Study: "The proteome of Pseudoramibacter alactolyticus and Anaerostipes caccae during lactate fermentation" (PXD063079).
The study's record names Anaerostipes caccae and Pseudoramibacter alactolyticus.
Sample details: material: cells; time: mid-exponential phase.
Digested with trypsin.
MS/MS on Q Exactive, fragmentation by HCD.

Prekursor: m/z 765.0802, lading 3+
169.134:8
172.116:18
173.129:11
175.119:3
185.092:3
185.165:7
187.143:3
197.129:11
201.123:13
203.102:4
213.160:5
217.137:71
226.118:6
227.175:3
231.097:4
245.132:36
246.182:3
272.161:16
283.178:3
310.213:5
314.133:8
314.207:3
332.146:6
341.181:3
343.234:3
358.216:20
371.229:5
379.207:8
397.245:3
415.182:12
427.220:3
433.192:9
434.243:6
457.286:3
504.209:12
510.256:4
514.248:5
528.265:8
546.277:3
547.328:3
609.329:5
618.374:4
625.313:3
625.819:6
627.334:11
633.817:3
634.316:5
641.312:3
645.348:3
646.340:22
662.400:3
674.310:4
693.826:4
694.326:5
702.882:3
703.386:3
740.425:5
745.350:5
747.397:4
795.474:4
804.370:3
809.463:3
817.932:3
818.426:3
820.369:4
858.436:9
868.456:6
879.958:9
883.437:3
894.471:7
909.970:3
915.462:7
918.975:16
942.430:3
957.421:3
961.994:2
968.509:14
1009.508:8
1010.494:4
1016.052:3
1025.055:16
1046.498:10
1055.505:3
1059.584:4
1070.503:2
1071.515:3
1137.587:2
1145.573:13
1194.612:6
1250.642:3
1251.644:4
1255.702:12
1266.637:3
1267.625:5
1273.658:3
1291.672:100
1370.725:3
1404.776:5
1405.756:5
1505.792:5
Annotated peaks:
y(2) 246.18
y(4) 434.24
y(5) 547.33
y(6) 618.37
y(7) 747.40
y(8) 894.47
y(9) 1009.51
y(10) 1137.59
y(11) 1194.61
y(12) 1291.67
y(12)^2+ 646.34
y(13) 1404.78
y(13)^2+ 702.88
y(14) 1505.79
y(15)^2+ 817.93
y(16)^2+ 868.46
y(17)^2+ 918.98
y(18)^2+ 968.51
y(19)^2+ 1025.06
b(2) 245.13
b(3) 358.22
b(4) 457.29
y(12)-18 1273.66
y(17)-18^2+ 909.97
y(19)-18^2+ 1016.05
a(2) 217.14
internal-VT-28 173.13
internal-TT-18 185.09
internal-LV-28 185.17
internal-VT 201.12
internal-TT 203.10
internal-LV 213.16
internal-IL 227.18
internal-TE 231.10
internal-PGK 283.18
internal-TTE-18 314.13
internal-LVT 314.21
internal-TTE 332.15
internal-TTET 433.19
y(13)^2+ isotope 703.39
ID: MILVTTETIPGKDFEALGMVK [99%]
Modified residues: none
Theoretical neutral mass: 2292.2109 Da
Precursor mass error: +3.4 ppm
Intensity explained: 58%
Cleavages seen: 17 of 20
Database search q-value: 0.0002
From protein: UPF0145 protein ANACAC_00028 (ANACAC_00028, B0M901)
Protein positions: 1-21
Observed mass: 2292.219 Da
Stretches of unproven order: M1-I2, G18-M19, V20-K21